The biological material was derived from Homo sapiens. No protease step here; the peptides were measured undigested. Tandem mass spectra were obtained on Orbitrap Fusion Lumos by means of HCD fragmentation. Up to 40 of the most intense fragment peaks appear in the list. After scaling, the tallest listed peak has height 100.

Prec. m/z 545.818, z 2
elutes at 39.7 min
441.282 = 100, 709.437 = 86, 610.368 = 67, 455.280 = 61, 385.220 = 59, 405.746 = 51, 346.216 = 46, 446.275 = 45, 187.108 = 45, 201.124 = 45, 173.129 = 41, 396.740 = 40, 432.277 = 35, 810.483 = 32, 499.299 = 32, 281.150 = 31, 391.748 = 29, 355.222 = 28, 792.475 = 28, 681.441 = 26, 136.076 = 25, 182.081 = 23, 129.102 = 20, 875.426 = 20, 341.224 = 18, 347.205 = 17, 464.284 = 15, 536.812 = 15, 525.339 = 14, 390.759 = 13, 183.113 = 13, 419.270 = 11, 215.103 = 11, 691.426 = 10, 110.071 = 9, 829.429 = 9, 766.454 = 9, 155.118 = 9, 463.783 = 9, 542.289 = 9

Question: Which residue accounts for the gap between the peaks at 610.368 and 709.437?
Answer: Difference 99.069, in line with valine (V) (residue mass 99.068).

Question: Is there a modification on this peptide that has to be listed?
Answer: No, none to report.

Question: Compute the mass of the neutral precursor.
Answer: Computed: 1089.621 Da. Method: (m/z − 1.00728) × 2.

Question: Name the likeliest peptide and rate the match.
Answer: RVEPKVTVY - 0.99

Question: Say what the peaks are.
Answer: {"136.076": "imm. Y", "173.129": "int(VT-CO)", "182.081": "y1", "183.113": "int(VT-H2O)", "201.124": "int(VT)", "281.150": "y2", "346.216": "b6-H2O++", "355.222": "b6++", "385.220": "b3", "396.740": "b7-H2O++", "405.746": "b7++", "446.275": "b8-H2O++", "455.280": "b8++", "525.339": "int(PKVTV)", "536.812": "prec-H2O++", "610.368": "b5", "681.441": "a6", "691.426": "b6-H2O", "709.437": "b6", "792.475": "b7-H2O", "810.483": "b7"}

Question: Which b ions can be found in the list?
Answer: b3, b5, b6, b7 and b8.

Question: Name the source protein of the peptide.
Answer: HLA class II histocompatibility antigen, DR beta 5 chain (HLA-DRB5, Q30154), residues 123 to 131.

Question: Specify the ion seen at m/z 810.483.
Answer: The signal at m/z 810.483 corresponds to b7, namely the first 7 residues (RVEPKVT), charge 1+.

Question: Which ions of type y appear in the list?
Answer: y1 and y2.